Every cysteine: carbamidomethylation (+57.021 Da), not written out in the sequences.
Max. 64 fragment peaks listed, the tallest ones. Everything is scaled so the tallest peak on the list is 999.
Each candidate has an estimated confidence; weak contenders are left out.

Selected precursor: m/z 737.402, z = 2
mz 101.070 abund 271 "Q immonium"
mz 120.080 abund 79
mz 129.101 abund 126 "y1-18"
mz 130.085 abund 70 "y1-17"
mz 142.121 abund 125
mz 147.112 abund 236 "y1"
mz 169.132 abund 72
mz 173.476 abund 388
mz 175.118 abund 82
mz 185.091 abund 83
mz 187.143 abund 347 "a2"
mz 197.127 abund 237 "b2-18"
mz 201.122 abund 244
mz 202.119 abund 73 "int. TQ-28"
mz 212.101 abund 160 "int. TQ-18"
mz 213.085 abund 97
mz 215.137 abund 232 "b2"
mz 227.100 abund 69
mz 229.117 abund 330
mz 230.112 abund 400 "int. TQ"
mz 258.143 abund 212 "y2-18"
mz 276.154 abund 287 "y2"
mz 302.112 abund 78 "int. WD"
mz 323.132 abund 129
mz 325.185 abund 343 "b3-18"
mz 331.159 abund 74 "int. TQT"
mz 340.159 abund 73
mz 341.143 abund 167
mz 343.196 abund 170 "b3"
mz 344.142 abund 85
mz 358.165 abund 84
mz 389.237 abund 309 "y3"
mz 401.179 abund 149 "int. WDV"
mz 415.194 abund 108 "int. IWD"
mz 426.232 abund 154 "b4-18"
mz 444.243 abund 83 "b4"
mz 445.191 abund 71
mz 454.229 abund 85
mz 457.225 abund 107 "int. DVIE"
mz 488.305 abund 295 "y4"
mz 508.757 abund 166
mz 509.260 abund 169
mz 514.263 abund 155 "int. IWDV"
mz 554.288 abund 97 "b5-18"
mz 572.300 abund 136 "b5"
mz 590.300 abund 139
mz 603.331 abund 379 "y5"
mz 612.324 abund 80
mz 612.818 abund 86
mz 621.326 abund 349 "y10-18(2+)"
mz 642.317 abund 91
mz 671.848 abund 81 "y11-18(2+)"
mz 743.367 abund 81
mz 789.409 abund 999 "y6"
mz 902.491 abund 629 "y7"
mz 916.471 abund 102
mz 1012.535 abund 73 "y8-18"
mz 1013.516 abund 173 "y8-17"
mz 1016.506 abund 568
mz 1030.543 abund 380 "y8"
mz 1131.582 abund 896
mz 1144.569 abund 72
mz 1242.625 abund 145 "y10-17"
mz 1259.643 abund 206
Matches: {"LTQTQIWDVIEK": "99%"}
Modified residues: none
Chemical formula: C67H108N16O21
Calculated monoisotopic mass: 1472.7875 Da
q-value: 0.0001
Residues whose order the peaks leave open: L1-T2

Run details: Organism of origin: Labeo rohita. Sample details: material: intestine tissue; treatment: vehicle (PBS injection); time: 48 hours post infection. The protease here was trypsin. Spectra from Orbitrap Fusion, fragmentation method HCD.